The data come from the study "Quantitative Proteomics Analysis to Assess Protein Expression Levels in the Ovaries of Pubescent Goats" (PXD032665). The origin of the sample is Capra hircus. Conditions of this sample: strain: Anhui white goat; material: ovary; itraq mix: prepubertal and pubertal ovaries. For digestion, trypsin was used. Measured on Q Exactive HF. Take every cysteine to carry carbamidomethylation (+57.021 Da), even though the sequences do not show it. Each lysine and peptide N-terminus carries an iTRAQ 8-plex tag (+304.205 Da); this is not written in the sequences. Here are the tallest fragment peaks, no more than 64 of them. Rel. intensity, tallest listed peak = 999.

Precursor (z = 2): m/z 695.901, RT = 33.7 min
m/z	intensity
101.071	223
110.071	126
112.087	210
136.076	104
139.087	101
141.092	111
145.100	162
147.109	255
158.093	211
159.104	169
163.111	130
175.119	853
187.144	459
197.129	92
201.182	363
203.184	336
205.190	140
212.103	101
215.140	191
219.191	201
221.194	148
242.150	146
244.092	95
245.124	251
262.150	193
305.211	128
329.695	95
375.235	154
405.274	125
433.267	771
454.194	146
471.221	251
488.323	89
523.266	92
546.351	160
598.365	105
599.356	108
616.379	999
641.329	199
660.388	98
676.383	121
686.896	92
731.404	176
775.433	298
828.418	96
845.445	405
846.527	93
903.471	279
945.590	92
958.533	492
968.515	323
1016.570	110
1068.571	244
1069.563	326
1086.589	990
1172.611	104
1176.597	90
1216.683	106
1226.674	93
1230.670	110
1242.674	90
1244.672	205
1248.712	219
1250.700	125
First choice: QLNDQLISR, 0.99
Share of listed intensity explained: 51%; Cleavages seen: 8 of 8; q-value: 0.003; Residues whose order the peaks leave open: none
Annotated peaks: 101.071 -> Q immonium, 112.087 -> R-NH3 immonium, 158.093 -> y1-NH3, 175.119 -> y1, 242.150 -> int. QL, 244.092 -> int. DQ, 245.124 -> y2-NH3, 262.150 -> y2, 305.211 -> intact tag, 375.235 -> y3, 405.274 -> a1, 433.267 -> b1, 471.221 -> int. LNDQ, 488.323 -> y4, 546.351 -> b2, 598.365 -> y5-H2O, 599.356 -> y5-NH3, 616.379 -> y5, 660.388 -> b3, 686.896 -> prec-H2O^2, 731.404 -> y6, 775.433 -> b4, 828.418 -> y7-NH3, 845.445 -> y7, 903.471 -> b5, 958.533 -> y8, 1016.570 -> b6, 1216.683 -> b8